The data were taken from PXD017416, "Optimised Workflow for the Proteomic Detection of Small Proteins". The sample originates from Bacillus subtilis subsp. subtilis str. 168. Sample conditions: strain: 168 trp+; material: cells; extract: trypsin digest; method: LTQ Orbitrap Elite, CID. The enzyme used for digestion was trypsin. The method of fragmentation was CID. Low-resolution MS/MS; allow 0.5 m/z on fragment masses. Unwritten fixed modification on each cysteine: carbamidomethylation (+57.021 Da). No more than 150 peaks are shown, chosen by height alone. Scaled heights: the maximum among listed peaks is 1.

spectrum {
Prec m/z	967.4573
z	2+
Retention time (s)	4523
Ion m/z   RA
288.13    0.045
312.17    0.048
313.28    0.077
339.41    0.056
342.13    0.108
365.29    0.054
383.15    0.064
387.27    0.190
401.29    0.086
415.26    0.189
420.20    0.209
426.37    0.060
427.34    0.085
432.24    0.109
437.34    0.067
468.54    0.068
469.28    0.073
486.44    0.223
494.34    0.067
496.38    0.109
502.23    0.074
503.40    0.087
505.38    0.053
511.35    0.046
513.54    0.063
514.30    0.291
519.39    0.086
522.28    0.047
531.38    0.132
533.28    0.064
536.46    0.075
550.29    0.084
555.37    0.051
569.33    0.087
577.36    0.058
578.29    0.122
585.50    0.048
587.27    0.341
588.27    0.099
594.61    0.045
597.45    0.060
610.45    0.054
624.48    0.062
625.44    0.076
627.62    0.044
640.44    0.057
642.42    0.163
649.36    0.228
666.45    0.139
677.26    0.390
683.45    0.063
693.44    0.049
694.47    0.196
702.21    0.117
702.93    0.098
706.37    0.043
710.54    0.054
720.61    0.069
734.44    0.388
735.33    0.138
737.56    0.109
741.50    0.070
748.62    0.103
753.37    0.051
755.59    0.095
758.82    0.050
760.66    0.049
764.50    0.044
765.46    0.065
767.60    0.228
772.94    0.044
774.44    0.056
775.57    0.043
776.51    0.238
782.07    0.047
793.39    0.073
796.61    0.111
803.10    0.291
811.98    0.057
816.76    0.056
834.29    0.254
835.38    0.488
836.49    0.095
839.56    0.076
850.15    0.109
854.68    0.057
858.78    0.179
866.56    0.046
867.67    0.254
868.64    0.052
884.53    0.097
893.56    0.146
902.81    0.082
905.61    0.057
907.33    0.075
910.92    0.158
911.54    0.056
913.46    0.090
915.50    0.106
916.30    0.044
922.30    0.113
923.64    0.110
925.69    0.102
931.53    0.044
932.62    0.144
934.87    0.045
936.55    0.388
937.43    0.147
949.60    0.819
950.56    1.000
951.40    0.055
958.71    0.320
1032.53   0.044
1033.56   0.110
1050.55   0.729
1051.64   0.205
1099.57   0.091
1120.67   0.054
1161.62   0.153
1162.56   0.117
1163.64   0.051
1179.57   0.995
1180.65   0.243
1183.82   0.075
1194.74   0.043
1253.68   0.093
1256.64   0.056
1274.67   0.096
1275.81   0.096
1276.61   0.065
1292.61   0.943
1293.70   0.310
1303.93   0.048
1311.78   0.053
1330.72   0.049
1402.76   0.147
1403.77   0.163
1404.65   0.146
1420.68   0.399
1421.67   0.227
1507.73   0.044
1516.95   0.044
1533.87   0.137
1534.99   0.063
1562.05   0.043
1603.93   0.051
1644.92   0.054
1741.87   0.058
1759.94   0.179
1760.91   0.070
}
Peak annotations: 427.34 [y3] | 587.27 [y4] | 734.44 [y5] | 835.38 [y6] | 936.55 [y7] | 1050.55 [y8] | 1179.57 [y9] | 1292.61 [y10] | 1420.68 [y11] | 1533.87 [y12] | 767.60 [y12++] | 803.10 [y13++] | 867.67 [y14++] | 910.92 [y15++] | 401.29 [b4] | 514.30 [b5] | 642.42 [b6] | 755.59 [b7] | 884.53 [b8] | 1099.57 [b10] | 1507.73 [b13] | 1644.92 [b14] | 1759.94 [b15] | 569.33 [y4-H2O] | 1032.53 [y8-H2O] | 312.17 [b3-H2O] | 383.15 [b4-H2O] | 496.38 [b5-H2O] | 624.48 [b6-H2O] | 625.44 [b6-NH3] | 737.56 [b7-H2O] | 866.56 [b8-H2O] | 1330.72 [b12-NH3] | 1741.87 [b15-H2O] | 958.71 [p-H2O++] | 588.27 [y4 13C] | 735.33 [y5 13C] | 836.49 [y6 13C] | 937.43 [y7 13C] | 1051.64 [y8 13C] | 1180.65 [y9 13C] | 1293.70 [y10 13C] | 1421.67 [y11 13C] | 1534.99 [y12 13C] | 1760.91 [b15 13C]
Shortlist:
1. LSEALQLENTTFCHDR (99%)
Modifications: only the fixed ones
Theoretical neutral mass: 1932.9000 Da
Error: +0.0 ppm
Intensity explained: 46%
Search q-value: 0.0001
Measured neutral mass: 1932.900 Da